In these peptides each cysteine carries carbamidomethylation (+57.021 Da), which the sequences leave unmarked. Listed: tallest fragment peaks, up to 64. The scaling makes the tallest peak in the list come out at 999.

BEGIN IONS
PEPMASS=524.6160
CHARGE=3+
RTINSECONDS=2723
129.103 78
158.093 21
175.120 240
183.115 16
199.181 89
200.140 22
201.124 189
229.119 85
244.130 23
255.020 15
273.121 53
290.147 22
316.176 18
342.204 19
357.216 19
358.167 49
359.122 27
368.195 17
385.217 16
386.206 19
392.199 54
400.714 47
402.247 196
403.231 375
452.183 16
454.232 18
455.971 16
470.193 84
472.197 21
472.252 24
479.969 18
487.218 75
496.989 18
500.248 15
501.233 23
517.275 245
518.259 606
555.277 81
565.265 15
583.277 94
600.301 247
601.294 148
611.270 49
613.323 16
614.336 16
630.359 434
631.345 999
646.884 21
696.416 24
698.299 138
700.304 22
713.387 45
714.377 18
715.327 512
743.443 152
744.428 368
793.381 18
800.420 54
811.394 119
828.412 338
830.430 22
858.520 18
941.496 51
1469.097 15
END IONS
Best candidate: DIKDENILIDLN(deam)R (confidence 99%)
Theoretical neutral mass: 1570.8203 Da; Precursor error: +3.8 ppm; Explained intensity: 64%; Order not shown by the fragments: D1-I2, D4-N6
Fragment assignments:
mz,ion
175.12,y1
290.15,y2
403.23,y3
518.26,y4
631.35,y5
316.18,y5^2
744.43,y6
229.12,b2
357.22,b3
715.33,b6
358.17,b6^2
828.41,b7
941.50,b8
158.09,y1-NH3
273.12,y2-NH3
386.21,y3-NH3
500.25,y4-H2O
501.23,y4-NH3
454.23,b4-H2O
583.28,b5-H2O
698.30,b6-NH3
201.12,a2
800.42,a7
244.13,internal KD
342.20,internal LID
359.12,internal DEN
487.22,internal KDEN

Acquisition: The sample was prepared from Homo sapiens. The peptides come from proteins digested with trypsin. Fragmentation type: HCD.